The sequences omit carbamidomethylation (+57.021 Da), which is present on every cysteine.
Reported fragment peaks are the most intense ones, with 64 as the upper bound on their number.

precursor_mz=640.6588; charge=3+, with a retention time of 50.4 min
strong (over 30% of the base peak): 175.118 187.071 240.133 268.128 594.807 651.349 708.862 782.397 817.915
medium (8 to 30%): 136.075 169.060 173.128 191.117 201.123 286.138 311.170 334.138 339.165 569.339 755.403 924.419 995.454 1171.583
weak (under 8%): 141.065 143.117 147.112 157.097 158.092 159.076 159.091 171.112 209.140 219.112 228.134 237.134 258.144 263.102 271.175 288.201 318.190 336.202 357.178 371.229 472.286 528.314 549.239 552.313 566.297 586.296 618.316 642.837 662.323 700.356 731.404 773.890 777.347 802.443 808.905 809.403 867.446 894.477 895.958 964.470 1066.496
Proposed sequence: EGVAFDIGGYRDAPPSIR
Confidence: very high
Formula: C85H130N24O27 | Precursor error: +0.4 ppm | Cleavages seen: 13 of 17 | Protein: phosphoserine transaminase (PTTT1_LOCUS269, A0A8J9WZU8) | Protein positions: 326-343 | Neutral mass: 1918.955 Da
Labelled peaks:
136.075: imm Y
143.117: int VA-CO
157.097: int GV
158.092: y1-NH3
159.076: a2
169.060: b2-H2O
171.112: int VA
173.128: int SI-CO
175.118: y1
187.071: b2
191.117: int AF-CO
201.123: int SI
219.112: int AF
228.134: y4-NH3++
258.144: a3
263.102: int FD
268.128: b3-H2O
271.175: y2-NH3
286.138: b3
288.201: y2
334.138: int AFD
339.165: b4-H2O
357.178: b4
472.286: y4
552.313: y5-NH3
566.297: y10++
569.339: y5
586.296: y11-NH3++
594.807: y11++
642.837: y12-NH3++
651.349: y12++
700.356: y13-NH3++
708.862: y13++
755.403: y7
773.890: y14-NH3++
782.397: y14++
808.905: y15-H2O++
809.403: y15-NH3++
817.915: y15++
867.446: y16++
894.477: y8-NH3
895.958: y17++
1171.583: y11-NH3

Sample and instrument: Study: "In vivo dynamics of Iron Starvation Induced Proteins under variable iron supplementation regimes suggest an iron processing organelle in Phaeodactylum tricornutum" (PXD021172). The sample analysed here came from Phaeodactylum tricornutum. Sample details: material: cells. Protease: trypsin. Data were collected on Q Exactive Plus.